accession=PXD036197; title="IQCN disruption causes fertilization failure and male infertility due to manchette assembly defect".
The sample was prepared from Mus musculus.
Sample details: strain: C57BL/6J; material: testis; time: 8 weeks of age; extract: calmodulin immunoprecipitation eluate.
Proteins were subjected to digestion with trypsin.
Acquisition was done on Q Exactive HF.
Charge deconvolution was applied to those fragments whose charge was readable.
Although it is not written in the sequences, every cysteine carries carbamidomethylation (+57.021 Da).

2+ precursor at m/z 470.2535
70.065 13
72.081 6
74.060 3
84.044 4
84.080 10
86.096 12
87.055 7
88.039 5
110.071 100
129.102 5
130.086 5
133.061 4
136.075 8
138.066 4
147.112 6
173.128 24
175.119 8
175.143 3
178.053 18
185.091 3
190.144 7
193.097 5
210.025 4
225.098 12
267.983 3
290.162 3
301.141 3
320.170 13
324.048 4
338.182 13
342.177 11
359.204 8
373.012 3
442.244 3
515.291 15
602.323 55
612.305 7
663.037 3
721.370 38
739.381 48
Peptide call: SLHSGVPSR [99%]
Monoisotopic mass: 938.4934 Da
Precursor mass error: -1.0 ppm
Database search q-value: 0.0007
Neutral mass: 938.492 Da
Termini: one end was not made by the enzyme
Order taken from the database: S1-L2, G5-V6, P7-S8
Peak assignments:
| m/z | ion |
|---|---|
| 70.065 | Imm-P |
| 72.081 | Imm-V |
| 86.096 | Imm-L/I |
| 110.071 | Imm-H |
| 173.128 | a2 |
| 175.119 | y1 |
| 185.091 | int PS |
| 225.098 | int HS |
| 320.170 | b3-H2O |
| 338.182 | b3 |
| 342.177 | y3-NH3 |
| 359.204 | y3 |
| 515.291 | y5 |
| 602.323 | y6 |
| 721.370 | y7-H2O |
| 739.381 | y7 |